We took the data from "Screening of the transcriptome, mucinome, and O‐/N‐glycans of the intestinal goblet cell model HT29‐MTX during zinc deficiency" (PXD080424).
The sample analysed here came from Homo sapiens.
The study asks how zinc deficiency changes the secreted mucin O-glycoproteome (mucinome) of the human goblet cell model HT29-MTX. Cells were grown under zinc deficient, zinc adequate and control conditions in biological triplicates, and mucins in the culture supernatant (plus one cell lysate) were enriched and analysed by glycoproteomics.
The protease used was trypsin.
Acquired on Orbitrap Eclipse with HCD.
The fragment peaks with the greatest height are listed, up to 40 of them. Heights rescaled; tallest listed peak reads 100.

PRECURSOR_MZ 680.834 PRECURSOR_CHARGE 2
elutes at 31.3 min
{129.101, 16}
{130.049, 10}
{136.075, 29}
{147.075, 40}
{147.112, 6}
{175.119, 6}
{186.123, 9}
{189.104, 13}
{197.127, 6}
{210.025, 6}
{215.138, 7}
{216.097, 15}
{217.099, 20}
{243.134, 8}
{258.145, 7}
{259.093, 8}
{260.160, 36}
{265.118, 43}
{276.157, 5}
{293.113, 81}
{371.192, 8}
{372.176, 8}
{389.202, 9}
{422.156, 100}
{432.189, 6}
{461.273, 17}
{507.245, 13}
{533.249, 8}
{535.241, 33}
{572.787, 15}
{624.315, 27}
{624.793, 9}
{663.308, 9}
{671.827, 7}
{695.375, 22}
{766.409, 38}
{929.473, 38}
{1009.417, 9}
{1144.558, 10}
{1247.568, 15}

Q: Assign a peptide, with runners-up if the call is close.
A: ICSQYAAYGKEK
Certainty: 99%

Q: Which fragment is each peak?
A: {"y7": 766.409, "y8": 929.473, "imm(Y)": 136.075, "y6": 695.375, "b2": 217.099, "y4": 461.273, "y1-H2O": 129.101, "y10++": 572.787, "y11": 1247.568, "a2": 189.104, "y10": 1144.558, "precursor-H2O++": 671.827, "y2-H2O": 258.145, "b4": 432.189, "y1": 147.112, "y2": 276.157}

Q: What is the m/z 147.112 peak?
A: m/z 147.112 is identified as y1, representing the last residue (K), charge 1+.